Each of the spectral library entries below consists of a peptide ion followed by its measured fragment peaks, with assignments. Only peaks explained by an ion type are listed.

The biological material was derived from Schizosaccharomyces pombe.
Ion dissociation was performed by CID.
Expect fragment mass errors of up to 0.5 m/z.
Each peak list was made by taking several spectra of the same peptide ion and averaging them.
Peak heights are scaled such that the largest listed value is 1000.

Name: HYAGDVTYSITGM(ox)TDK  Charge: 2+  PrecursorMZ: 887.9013
1637.90	113 y15
1475.60	304 y14 isotope
1474.50	1000 y14
1412.30	115 b13
1404.60	153 y13 isotope
1403.40	501 y13
1231.30	323 y11
1208.50	105 b11
1133.30	127 y10 isotope
1132.30	493 y10
1107.60	162 b10
1031.40	206 y9
994.60	103 b9
907.40	131 b8
878.90	305 precursor-H2O++
868.50	358 y8
819.80	179 y15++
744.30	194 b7
668.30	169 y6
643.20	297 b6
544.10	174 b5
354.20	270 b3-H2O
301.30	313 b2
Confidence in the match: confident

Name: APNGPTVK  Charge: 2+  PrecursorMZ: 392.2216
712.40	28 y7
637.30	33 b7
620.30	32 b7-NH3
616.30	96 y6 isotope
615.30	388 y6
521.30	54 b6-NH3
501.20	144 y5
444.30	37 y4
383.50	481 precursor-H2O++
356.80	1000 y7++
322.20	27 b4-H2O
308.30	46 y6++
169.20	57 b2
147.10	33 y1
141.10	41 a2
Confidence in the match: confident

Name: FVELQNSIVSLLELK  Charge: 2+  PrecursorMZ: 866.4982
1486.00	168 y13
1356.80	184 y12
1325.60	159 b12-H2O
1244.80	195 y11 isotope
1243.70	454 y11
1115.60	724 y10
1098.70	165 y10-NH3
1030.60	232 b9
1001.30	398 y9
914.30	275 b8-NH3 or y8
801.40	602 y7
793.10	174 y14++
734.60	150 y13-H2O++
702.50	1000 y6
617.50	164 b5
502.30	239 y4
389.20	158 y3
Confidence in the match: confident

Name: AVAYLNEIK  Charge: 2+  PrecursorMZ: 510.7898
875.40	12 b8 isotope
874.40	58 b8
857.40	59 b8-NH3
851.50	177 y7 isotope
850.40	1000 y7
780.50	47 y6 isotope
779.40	285 y6
744.40	29 b7-NH3
617.30	29 y5 isotope
616.30	242 y5
518.30	11 b5
475.40	25 y8++
425.80	98 y7++
405.20	49 b4
377.20	46 a4
260.30	39 y2
171.10	104 b2
Confidence in the match: confident

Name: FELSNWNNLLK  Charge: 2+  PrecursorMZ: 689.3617
1232.60	140 b10 isotope
1231.50	172 b10
1214.40	192 b10-NH3
1102.60	524 y9 isotope
1101.40	1000 y9
1083.60	128 y9-H2O
988.40	822 y8
902.40	141 y7 isotope
901.60	355 y7
787.70	461 y6
680.70	523 precursor-H2O++
601.50	553 y5
591.20	175 b5
551.40	557 y9++
487.20	283 y4
451.60	196 y7++
390.30	97 b3
277.10	362 b2
260.10	106 y2
Confidence in the match: confident

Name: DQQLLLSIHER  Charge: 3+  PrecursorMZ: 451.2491
754.50	49 y6
641.40	81 y5
555.10	1000 y9++
546.10	682 y9-H2O++
491.00	550 y8++
485.30	47 b4
434.40	447 y7++
378.00	266 y6++
372.20	49 b3
355.20	39 b3-NH3
321.30	194 y5++
244.20	182 b2
226.20	103 b2-H2O
Confidence in the match: confident